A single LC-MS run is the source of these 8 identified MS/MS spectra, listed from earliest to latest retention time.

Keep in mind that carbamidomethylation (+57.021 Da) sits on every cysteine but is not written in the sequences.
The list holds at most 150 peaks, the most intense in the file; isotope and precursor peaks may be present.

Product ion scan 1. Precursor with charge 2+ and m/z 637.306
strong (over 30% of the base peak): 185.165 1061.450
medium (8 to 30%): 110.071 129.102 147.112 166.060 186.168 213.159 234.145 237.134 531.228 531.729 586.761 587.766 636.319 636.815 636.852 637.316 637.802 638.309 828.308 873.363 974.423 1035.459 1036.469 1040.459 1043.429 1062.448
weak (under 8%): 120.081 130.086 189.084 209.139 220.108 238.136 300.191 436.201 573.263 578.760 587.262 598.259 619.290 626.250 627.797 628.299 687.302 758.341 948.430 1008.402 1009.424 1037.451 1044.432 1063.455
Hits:
- VISTDANHSDSK | 99%
Modifications: none | Formula: C51H84N16O22 | Share of listed intensity explained: 67% | Stretches of unproven order: S9-D10
Peaks accounted for: H immonium 110.071; y_1-H2O 129.102; y_1-NH3 130.086; y_1 147.112; a_2 185.165; a_2 iso1 186.168; b_2 213.159; y_2 234.145; b_3 300.191; y_4 436.201; y_10^2+ 531.228; y_10^2+ iso1 531.729; y_5 573.263; y_11-H2O^2+ 578.760; y_11^2+ 587.766; precursor-H2O^2+ 628.299; y_6 687.302; y_7 758.341; y_8 873.363; y_9 974.423; b_10 1040.459; y_10-H2O 1043.429; y_10-H2O iso1 1044.432; y_10 1061.450; y_10 iso1 1062.448; y_10 iso2 1063.455

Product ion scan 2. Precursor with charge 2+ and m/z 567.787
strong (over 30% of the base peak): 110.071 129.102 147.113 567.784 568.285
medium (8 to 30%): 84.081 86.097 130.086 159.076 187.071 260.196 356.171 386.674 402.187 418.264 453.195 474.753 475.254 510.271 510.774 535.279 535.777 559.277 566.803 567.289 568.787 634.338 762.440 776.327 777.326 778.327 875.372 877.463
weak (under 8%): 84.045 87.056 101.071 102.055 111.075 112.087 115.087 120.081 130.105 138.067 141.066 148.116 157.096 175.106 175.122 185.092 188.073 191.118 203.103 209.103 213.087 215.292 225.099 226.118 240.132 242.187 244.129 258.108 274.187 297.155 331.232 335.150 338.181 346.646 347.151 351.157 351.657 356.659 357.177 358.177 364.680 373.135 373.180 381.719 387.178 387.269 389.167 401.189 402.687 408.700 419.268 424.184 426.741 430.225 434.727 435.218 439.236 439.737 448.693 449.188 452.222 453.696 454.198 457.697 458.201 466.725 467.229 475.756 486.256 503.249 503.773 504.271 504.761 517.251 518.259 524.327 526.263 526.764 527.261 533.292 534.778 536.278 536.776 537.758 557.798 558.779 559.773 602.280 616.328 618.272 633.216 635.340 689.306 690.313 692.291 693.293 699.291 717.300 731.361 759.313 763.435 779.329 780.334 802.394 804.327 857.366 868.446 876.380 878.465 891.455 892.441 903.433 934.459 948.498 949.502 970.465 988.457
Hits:
- DAADKTDSAIK | 95%
Modifications: none | Formula: C46H79N13O20 | Share of listed intensity explained: 57% | Stretches of unproven order: none
Peaks accounted for: K-NH3 immonium 84.081; L/I immonium 86.097; y_1-H2O 129.102; y_1-NH3 130.086; y_1-H2O iso1 130.105; y_1 147.113; y_1 iso1 148.116; a_2 159.076; b_2 187.071; b_2 iso1 188.073; y_2-H2O 242.187; int DK 244.129; b_3 258.108; y_2 260.196; y_3 331.232; b_4 373.135; y_7^2+ 381.719; y_4 418.264; y_4 iso1 419.268; y_8-H2O^2+ 430.225; y_8^2+ 439.236; y_8^2+ iso1 439.737; y_9^2+ 474.753; y_9^2+ iso1 475.254; y_9^2+ iso2 475.756; y_10^2+ 510.271; y_10^2+ iso1 510.774; y_5 533.292; precursor-H2O^2+ 558.779; precursor-NH3^2+ 559.277; precursor^2+ 567.784; precursor^2+ iso1 568.285; precursor^2+ iso2 568.787; b_6 602.280; y_6-H2O 616.328; y_6 634.338; y_6 iso1 635.340; a_7 689.306; a_7 iso1 690.313; b_7-H2O 699.291; b_7 717.300; y_7 762.440; b_8 804.327; b_9-H2O 857.366; b_9 875.372; b_9 iso1 876.380; y_8 877.463; y_8 iso1 878.465; y_9 948.498; y_9 iso1 949.502; b_10 988.457

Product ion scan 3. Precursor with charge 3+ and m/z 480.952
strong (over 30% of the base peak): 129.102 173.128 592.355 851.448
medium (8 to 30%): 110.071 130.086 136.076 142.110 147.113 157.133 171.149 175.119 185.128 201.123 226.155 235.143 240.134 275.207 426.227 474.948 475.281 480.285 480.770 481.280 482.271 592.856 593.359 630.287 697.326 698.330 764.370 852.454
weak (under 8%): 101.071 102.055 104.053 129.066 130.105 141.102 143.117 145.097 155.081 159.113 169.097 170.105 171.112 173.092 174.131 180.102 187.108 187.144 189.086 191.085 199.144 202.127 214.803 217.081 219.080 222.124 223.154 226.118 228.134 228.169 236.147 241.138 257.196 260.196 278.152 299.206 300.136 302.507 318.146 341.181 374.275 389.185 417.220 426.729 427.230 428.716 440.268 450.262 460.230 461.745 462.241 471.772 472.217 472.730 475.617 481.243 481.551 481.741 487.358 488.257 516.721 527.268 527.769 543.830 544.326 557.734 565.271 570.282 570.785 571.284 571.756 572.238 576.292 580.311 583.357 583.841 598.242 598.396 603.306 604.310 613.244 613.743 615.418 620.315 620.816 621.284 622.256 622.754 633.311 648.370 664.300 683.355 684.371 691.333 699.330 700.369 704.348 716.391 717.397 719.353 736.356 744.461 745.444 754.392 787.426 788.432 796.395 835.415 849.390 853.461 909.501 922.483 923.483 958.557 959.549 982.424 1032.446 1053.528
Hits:
- EKPKDVEQIVKK | 99%
Modifications: none | Formula: C64H113N17O20 | Share of listed intensity explained: 31% | Stretches of unproven order: E1-K2, D5-V6
Peaks accounted for: Q immonium 101.071; a_1 102.055; y_1-H2O 129.102; y_1-NH3 130.086; y_1-H2O iso1 130.105; y_1 147.113; b_3-H2O^2+ 169.097; b_2-H2O 240.134; b_2-H2O iso1 241.138; y_2-H2O 257.196; y_2 275.207; int PKD 341.181; y_3 374.275; precursor-H2O^3+ 474.948; precursor-H2O^3+ iso1 475.281; precursor-H2O^3+ iso2 475.617; y_4 487.358; y_9^2+ 543.830; y_9^2+ iso1 544.326; b_5-H2O 580.311; y_10-NH3^2+ 583.841; y_10^2+ 592.355; y_10^2+ iso1 592.856; y_10^2+ iso2 593.359; y_5-NH3 598.396; y_5 615.418; y_6 744.461; y_8 958.557
Probably mixed in: TVVSMAPAQDHKR [z=3] - y_1 175.119; b_2 201.123; y_5 683.355; y_6 754.392; y_7 851.448; y_8 922.483; y_9 1053.528

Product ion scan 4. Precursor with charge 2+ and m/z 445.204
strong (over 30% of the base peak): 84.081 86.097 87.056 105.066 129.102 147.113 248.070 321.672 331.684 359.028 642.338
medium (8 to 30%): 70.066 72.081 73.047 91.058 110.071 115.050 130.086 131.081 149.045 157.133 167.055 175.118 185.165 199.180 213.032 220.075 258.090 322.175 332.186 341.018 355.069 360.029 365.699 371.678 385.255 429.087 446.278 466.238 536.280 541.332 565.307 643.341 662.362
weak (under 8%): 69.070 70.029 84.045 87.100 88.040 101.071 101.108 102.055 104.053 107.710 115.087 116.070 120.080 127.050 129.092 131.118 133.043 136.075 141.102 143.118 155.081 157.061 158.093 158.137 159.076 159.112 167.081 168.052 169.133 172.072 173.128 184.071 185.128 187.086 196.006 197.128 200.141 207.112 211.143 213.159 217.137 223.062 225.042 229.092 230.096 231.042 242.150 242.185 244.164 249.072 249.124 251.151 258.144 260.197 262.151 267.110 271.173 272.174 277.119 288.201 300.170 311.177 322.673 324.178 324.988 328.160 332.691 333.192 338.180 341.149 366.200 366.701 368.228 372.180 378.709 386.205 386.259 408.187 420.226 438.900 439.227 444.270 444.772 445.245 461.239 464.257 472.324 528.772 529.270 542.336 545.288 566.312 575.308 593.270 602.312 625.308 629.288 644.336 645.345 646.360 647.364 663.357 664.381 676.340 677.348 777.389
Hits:
- SCPCPLR | 95%
Modifications: only the fixed ones | Formula: C35H60N12O11S2 | Share of listed intensity explained: 29% | Stretches of unproven order: S1-C2
Peaks accounted for: P immonium 70.066; L/I immonium 86.097; L/I immonium iso1 87.100; C(cam) immonium 133.043; y_1-NH3 158.093; y_1 175.118; a_2 220.075; b_2 248.070; b_2 iso1 249.072; y_2-NH3 271.173; y_2 288.201; y_5^2+ 321.672; y_5^2+ iso1 322.175; y_3-NH3 368.228; y_3 385.255; y_3 iso1 386.259; y_4 545.288; y_5-NH3 625.308; y_5 642.338; y_5 iso1 643.341

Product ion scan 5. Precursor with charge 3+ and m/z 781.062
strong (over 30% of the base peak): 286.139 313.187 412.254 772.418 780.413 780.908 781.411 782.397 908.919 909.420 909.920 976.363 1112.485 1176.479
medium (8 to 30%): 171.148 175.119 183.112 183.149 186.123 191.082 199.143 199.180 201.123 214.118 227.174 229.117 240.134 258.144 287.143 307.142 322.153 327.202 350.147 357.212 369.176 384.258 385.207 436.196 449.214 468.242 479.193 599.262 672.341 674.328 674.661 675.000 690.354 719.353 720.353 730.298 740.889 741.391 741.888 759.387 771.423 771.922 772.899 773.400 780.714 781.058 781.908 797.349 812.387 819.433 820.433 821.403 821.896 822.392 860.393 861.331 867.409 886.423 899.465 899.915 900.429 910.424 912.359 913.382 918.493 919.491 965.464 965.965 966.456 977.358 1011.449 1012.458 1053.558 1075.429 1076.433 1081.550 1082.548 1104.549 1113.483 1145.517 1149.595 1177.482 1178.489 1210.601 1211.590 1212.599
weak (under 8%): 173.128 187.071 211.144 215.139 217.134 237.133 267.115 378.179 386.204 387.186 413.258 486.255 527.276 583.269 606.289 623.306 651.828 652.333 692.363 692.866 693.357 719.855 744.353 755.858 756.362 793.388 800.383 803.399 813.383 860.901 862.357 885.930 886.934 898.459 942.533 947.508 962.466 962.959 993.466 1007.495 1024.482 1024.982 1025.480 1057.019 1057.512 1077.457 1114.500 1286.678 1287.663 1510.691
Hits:
- VVNVIPPSFKDHADEMIAACK | 90%
Modifications: only the fixed ones | Formula: C103H165N27O31S2 | Share of listed intensity explained: 22% | Stretches of unproven order: P7-I17, C20-K21
Peaks accounted for: a_2 171.148; b_2 199.143; y_2 307.142; b_3 313.187; y_3 378.179; a_4 384.258; b_4 412.254; b_4 iso1 413.258; y_4 449.214; precursor^3+ 781.058; y_15^2+ 860.393; y_15^2+ iso1 860.901; y_16-H2O^2+ 899.915; y_16^2+ 908.919; y_16^2+ iso1 909.420; y_16^2+ iso2 909.920; y_16^2+ iso3 910.424; y_17^2+ 965.464; y_17^2+ iso1 965.965

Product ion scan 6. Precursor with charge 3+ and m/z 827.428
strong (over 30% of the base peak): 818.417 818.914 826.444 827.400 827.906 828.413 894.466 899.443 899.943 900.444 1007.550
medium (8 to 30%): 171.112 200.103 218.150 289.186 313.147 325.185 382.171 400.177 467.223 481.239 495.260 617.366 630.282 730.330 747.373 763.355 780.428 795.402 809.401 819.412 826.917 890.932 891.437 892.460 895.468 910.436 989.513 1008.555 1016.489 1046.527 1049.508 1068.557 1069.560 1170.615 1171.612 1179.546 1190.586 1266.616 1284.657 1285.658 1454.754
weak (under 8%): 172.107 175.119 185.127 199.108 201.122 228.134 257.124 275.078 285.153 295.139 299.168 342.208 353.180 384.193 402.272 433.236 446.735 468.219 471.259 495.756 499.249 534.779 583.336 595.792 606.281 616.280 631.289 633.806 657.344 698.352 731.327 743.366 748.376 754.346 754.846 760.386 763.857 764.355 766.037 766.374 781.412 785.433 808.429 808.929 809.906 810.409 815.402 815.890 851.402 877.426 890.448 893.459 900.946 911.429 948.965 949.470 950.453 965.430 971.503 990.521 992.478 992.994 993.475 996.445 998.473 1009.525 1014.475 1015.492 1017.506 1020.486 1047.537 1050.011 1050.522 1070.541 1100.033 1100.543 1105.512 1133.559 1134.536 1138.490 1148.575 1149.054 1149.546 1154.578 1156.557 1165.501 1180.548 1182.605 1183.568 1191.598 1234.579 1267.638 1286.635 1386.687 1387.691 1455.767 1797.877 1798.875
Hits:
- LAPTNSVPAGWGFNPWSQTGHKK | 90%
Modifications: none | Formula: C114H166N32O31 | Share of listed intensity explained: 25% | Stretches of unproven order: L1-A2, G10-W11, G12-F13, S17-K23
Peaks accounted for: b_2 185.127; int PTN-H2O 295.139; int PTN 313.147; int VPAG 325.185; int PTNSV 499.249; y_9^2+ 534.779; b_8 780.428; y_7 785.433; y_14^2+ 815.402; y_16-H2O^2+ 890.448; y_16-NH3^2+ 890.932; y_16-NH3^2+ iso1 891.437; y_16^2+ 899.443; y_16^2+ iso1 899.943; y_16^2+ iso2 900.444; y_16^2+ iso3 900.946; y_17^2+ 948.965; y_17^2+ iso1 949.470; y_8 971.503; y_18^2+ 992.478; y_19^2+ 1049.508; y_19^2+ iso1 1050.011; y_19^2+ iso2 1050.522; y_9 1068.557; y_9 iso1 1069.560; y_20^2+ 1100.033; y_20^2+ iso1 1100.543; b_12-H2O 1133.559; b_12-NH3 1134.536; y_21^2+ 1148.575; y_10 1182.605; y_12 1386.687; y_12 iso1 1387.691; y_16 1797.877; y_16 iso1 1798.875
Probably mixed in: QAGLNYINYSQIAAK [z=2] - b_2 200.103; y_2 218.150; b_3 257.124; y_3 289.186; y_4 402.272; y_8 894.466; y_9 1007.550; y_10 1170.615; y_11 1284.657; y_13 1454.754

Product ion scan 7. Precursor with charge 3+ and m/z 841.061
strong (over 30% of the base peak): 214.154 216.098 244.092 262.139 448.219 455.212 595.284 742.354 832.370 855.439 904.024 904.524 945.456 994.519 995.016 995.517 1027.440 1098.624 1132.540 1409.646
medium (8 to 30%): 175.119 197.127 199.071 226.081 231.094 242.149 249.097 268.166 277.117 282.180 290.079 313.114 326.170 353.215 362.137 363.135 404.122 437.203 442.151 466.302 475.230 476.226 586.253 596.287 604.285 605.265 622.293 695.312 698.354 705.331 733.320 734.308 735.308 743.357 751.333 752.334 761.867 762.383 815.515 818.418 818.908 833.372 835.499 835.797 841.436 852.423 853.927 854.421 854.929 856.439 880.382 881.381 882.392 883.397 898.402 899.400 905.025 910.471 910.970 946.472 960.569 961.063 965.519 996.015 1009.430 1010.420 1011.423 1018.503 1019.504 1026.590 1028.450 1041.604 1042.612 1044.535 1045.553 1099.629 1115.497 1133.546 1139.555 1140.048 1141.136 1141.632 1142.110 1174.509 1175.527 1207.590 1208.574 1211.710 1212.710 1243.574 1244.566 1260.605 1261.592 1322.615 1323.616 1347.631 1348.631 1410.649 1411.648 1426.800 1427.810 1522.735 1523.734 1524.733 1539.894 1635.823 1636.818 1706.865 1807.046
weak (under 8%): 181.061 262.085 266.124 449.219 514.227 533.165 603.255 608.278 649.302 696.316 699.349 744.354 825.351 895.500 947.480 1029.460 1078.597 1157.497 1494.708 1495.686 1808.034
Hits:
- QHNLEEFEFSQNYLFFWDK | 90%
Modifications: none | Formula: C120H157N27O34 | Share of listed intensity explained: 34% | Stretches of unproven order: Q1-H2, N3-E5, D18-K19
Peaks accounted for: y_3-NH3^2+ 216.098; b_2-NH3 249.097; y_2 262.139; b_2 266.124; b_3-NH3 363.135; y_3 448.219; y_3 iso1 449.219; b_4-NH3 476.226; b_8^2+ 514.227; y_4 595.284; y_4 iso1 596.287; b_5-H2O 604.285; b_5-NH3 605.265; b_5 622.293; b_11^2+ 695.312; b_6-H2O 733.320; b_6-NH3 734.308; b_6-NH3 iso1 735.308; y_5 742.354; y_5 iso1 743.357; y_5 iso2 744.354; b_6 751.333; b_6 iso1 752.334; b_13-NH3^2+ 825.351; y_6 855.439; y_6 iso1 856.439; b_7-H2O 880.382; b_7-NH3 881.381; b_7 898.402; b_7 iso1 899.400; b_8-H2O 1009.430; b_8-NH3 1010.420; b_8-NH3 iso1 1011.423; y_7 1018.503; y_7 iso1 1019.504; b_8 1027.440; b_8 iso1 1028.450; b_8 iso2 1029.460; y_8 1132.540; y_8 iso1 1133.546; b_9-NH3 1157.497; b_9 1174.509; y_9-NH3 1243.574; y_9 1260.605; y_10 1347.631; y_10 iso1 1348.631; y_11 1494.708
Probably mixed in: QITEMLPGILSQLGPEGLTQLKR [z=3] - y_1 175.119; b_2 242.149; y_9 1041.604; y_10 1098.624; y_11 1211.710; y_13 1426.800; y_17 1807.046

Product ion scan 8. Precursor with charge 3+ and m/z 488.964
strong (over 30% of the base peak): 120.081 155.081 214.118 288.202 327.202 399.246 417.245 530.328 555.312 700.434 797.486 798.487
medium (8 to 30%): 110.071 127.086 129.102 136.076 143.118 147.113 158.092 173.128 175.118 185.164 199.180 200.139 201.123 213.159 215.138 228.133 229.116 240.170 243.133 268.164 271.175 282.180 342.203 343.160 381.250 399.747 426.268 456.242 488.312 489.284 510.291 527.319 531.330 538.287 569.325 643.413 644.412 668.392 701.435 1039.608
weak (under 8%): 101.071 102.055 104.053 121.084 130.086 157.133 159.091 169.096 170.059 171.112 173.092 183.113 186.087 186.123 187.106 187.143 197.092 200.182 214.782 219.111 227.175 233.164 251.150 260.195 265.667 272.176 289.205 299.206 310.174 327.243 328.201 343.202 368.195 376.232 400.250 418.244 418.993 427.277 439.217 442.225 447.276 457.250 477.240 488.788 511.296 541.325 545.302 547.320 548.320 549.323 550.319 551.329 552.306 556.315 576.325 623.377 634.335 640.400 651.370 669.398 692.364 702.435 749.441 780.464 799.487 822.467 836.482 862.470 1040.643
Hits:
- VNIVEIPGILEIR | 99%
Modifications: none | Formula: C67H117N17O19 | Share of listed intensity explained: 79% | Stretches of unproven order: V1-N2
Peaks accounted for: E immonium 102.055; int PG-CO 127.086; int GI-CO 143.118; int PG 155.081; y_1-NH3 158.092; int GI 171.112; y_1 175.118; int IV-CO 185.164; a_2 186.123; b_2-NH3 197.092; int IL-CO 199.180; int NI-CO 200.139; int IL-CO iso1 200.182; int VE-CO 201.123; int IV 213.159; b_2 214.118; int EI-CO 215.138; int IL 227.175; int NI 228.133; int VE 229.116; int EI 243.133; y_4^2+ 265.667; int IPG 268.164; y_2-NH3 271.175; y_2 288.202; y_2 iso1 289.205; a_3 299.206; b_3-NH3 310.174; b_3 327.202; int IVE 342.203; int IVE iso1 343.202; int IPGI 381.250; y_7^2+ 399.246; y_7^2+ iso1 399.747; y_7^2+ iso2 400.250; y_3 417.245; y_3 iso1 418.244; b_4 426.268; y_8-NH3^2+ 447.276; int NIVE 456.242; int NIVE iso1 457.250; int PGILE 510.291; int PGILE iso1 511.296; a_5 527.319; y_4 530.328; y_4 iso1 531.330; b_5-NH3 538.287; b_5 555.312; b_5 iso1 556.315; int PGILEI 623.377; a_6 640.400; y_5 643.413; y_5 iso1 644.412; b_6-NH3 651.370; b_6 668.392; b_6 iso1 669.398; y_6 700.434; y_6 iso1 701.435; y_6 iso2 702.435; y_7-NH3 780.464; y_7 797.486; y_7 iso1 798.487; y_7 iso2 799.487; b_8 822.467; y_9 1039.608

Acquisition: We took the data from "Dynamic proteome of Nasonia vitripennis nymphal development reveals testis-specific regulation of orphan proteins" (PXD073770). The sample material stems from Nasonia vitripennis. Peptides were produced with trypsin as the protease. Data acquired on Q Exactive HF.